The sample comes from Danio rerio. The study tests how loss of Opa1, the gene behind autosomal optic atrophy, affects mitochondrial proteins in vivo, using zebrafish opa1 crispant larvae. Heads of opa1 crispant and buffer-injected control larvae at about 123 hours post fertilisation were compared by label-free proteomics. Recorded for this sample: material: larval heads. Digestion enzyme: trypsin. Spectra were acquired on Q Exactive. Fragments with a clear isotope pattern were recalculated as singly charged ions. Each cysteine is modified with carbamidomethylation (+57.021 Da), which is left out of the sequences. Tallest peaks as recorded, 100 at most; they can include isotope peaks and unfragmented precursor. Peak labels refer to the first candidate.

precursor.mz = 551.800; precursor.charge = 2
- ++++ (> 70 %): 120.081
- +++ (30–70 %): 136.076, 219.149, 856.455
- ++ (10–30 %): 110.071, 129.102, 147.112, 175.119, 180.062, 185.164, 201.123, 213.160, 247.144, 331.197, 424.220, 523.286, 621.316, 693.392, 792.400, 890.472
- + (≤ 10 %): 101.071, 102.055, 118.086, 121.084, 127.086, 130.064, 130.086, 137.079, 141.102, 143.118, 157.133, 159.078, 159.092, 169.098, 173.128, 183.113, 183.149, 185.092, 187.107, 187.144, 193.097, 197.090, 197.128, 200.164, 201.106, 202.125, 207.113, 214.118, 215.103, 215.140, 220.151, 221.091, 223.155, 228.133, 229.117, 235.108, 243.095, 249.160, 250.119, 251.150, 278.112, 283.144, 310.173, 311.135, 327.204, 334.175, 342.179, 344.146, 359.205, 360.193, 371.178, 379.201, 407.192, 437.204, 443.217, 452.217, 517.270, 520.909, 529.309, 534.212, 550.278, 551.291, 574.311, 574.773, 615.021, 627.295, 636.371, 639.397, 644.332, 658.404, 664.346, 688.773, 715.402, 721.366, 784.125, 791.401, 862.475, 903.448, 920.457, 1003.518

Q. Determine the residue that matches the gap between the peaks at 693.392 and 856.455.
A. Observed difference: 163.063. Matching residue: tyrosine (Y). Residue mass: 163.063.

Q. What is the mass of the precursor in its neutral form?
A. The m/z less the proton mass (1.00728), all multiplied by 2, is 1101.585 Da.

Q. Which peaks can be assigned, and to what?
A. {"120.08": "immonium F", "219.15": "a(2)", "136.08": "immonium Y", "856.46": "y(7)", "693.39": "y(6)", "185.16": "int LV-CO", "213.16": "int LV", "424.22": "y(3)", "247.14": "b(2)", "129.10": "y(1)-H2O", "147.11": "y(1)", "523.29": "y(4)", "220.15": "a(2) M+1", "310.17": "y(2)", "1003.52": "y(8)", "334.18": "int YGL", "130.09": "y(1)-NH3", "121.08": "immonium F M+1", "137.08": "immonium Y M+1", "250.12": "int NY-CO", "636.37": "y(5)", "407.19": "y(3)-NH3", "221.09": "int YG", "214.12": "int VN", "278.11": "int NY", "193.10": "int YG-CO", "327.20": "int LVN"}

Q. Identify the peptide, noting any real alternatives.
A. VFYGLVNYK
Confidence: 0.99

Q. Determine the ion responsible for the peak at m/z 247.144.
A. The ion b(2) accounts for m/z 247.144: the first 2 residues (VF), charge 1+.